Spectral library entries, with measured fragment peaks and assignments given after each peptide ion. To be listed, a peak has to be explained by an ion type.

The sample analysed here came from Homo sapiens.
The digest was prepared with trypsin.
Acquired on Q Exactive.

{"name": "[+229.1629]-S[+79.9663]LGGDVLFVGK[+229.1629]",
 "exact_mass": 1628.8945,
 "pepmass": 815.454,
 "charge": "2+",
 "ions": [[120.081, 19, "Imm-F"], [230.170, 100, "tag ion"], [376.274, 30, "y1"], [397.167, 14, "b1"], [412.275, 9, "b2-H3PO4"], [433.296, 38, "y2"], [532.364, 19, "y3"], [641.343, 23, "b5-H3PO4"], [679.432, 18, "y4"], [740.412, 7, "b6-H3PO4"], [766.467, 11, "precursor-H3PO4^2+"], [792.517, 14, "y5"], [853.497, 8, "b7-H3PO4"], [891.585, 10, "y6"]]}
Confidence: 0.99